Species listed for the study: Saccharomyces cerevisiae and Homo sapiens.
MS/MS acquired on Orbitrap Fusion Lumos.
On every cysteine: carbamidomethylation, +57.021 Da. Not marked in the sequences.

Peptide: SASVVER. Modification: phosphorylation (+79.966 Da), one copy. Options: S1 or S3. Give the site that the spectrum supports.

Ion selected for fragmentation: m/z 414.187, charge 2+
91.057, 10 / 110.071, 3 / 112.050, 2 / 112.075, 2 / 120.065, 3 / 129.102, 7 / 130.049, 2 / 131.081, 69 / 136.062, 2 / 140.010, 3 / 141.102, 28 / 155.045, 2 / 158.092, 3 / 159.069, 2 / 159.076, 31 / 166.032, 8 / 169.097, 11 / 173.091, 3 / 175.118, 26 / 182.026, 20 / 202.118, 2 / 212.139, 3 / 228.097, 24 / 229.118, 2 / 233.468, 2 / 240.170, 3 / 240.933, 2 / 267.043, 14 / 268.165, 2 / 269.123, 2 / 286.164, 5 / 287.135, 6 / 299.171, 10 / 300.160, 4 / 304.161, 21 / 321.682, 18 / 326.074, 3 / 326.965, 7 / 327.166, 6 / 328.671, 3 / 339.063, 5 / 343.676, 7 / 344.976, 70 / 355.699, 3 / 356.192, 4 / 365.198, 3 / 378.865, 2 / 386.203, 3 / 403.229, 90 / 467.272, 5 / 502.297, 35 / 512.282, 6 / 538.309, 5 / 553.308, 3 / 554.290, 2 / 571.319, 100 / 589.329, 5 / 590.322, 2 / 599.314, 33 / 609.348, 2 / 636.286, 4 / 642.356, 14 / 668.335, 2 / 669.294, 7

ion(s): b2+ at 159.076 and y5+ at 669.294 | fits: S3 | does not fit: S1. It sits on S3: SAS[Phospho]VVER.

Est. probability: 99%
Assigned peaks: y1+ at 175.118 | y2+ at 304.161 | y3+ at 403.229 | y4+ at 502.297 | y5+ at 669.294 | b2+ at 159.076 | b3+ at 326.074 | y1-NH3+ at 158.092 | y2-NH3+ at 287.135 | y3-NH3+ at 386.203 | y5-H3PO4+ at 571.319 | y5-H3PO4++ at 286.164 | y6-H3PO4+ at 642.356 | y6-H3PO4++ at 321.682 | b3-H3PO4+ at 228.097 | b4-H3PO4+ at 327.166 | a2+ at 131.081 | p-H3PO4++ at 365.198 | internal VE at 229.118